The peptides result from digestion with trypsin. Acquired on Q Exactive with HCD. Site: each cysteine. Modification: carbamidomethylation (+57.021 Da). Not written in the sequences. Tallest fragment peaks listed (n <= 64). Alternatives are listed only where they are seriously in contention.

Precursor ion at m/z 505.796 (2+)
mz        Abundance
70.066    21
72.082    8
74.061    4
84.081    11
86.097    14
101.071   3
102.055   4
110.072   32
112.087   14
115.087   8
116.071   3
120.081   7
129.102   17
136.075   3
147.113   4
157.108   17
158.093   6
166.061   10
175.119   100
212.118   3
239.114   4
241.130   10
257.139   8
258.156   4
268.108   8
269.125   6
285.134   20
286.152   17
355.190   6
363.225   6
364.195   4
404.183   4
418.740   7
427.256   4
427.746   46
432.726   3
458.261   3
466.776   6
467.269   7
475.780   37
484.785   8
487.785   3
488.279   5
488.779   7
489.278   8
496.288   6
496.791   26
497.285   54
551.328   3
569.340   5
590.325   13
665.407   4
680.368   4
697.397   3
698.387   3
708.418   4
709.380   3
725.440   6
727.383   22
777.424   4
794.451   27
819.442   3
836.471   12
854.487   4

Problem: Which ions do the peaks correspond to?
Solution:
y1 175.119
y4^2 258.156
y6 725.440
y6^2 363.225
y7 854.487
y7^2 427.746
b2 286.152
b4 496.288
b6 680.368
b7 836.471
b7^2 418.740
y1-H2O 157.108
y1-NH3 158.093
y6-NH3 708.418
b2-NH3 269.125
b7-NH3 819.442
p-H2O^2 496.791
p-NH3^2 497.285
int PLPSR 551.328
imm P 70.066
imm L/I 86.097
imm E 102.055
imm R-NH3 112.087

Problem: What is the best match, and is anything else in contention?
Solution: REPLPSRR 95%

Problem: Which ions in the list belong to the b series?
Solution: b2, b4, b6 and b7.

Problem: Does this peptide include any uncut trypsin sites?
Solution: Yes, 2: after R1 and R7.

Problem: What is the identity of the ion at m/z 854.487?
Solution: m/z 854.487 is assigned as y7, that is, the last 7 residues (EPLPSRR), charge 1+.